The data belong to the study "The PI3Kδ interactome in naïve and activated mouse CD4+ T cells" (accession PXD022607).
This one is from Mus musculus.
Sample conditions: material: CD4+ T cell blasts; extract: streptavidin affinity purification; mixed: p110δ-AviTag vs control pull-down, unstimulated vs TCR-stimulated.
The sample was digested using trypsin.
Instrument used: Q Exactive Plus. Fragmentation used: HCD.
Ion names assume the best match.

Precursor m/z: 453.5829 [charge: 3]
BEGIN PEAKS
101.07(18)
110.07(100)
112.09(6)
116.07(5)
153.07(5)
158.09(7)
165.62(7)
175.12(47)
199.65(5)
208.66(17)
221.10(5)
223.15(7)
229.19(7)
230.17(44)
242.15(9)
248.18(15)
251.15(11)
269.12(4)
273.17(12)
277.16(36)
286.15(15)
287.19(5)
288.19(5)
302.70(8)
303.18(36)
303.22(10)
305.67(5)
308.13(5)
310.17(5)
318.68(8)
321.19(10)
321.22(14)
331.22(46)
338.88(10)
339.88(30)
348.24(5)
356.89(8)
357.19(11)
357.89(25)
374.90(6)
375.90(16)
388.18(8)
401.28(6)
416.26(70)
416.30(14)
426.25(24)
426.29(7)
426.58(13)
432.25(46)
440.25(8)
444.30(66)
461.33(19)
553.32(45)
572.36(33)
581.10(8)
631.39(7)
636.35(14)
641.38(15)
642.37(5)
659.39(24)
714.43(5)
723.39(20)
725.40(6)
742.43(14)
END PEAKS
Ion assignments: 175.12 [y1 +R] | 303.18 [y2 +Q] | 416.26 [y3 +L] | 553.32 [y4 +H] | 277.16 [y4^2] | 331.22 [b1 +[TMT6plex]-T] | 444.30 [b2 +I] | 572.36 [b3 +Q] | 659.39 [b4 +S] | 158.09 [y1-17] | 286.15 [y2-17] | 636.35 [y5-64] | 723.39 [y6-64] | 426.29 [b2-18] | 641.38 [b4-18] | 642.37 [b4-17] | 742.43 [b5-64] | 303.22 [a1] | 416.30 [a2] | 631.39 [a4] | 432.25 [precursor-64^3] | 223.15 [int(HL-28)] | 242.15 [int(IQ)] | 251.15 [int(HL)] | 101.07 [Imm-Q] | 110.07 [Imm-H] | 112.09 [Imm-R-17] | 230.17 [whole tag]
Candidate: [TMT6plex]-TIQSM[Oxidation]HLQR
Assignment confidence: very strong
Calculated mass: 1357.7339 Da
Matched intensity: 69%
Cleavages seen: 8 of 8
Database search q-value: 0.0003
Protein's organism: Mus musculus
Observed mass: 1357.727 Da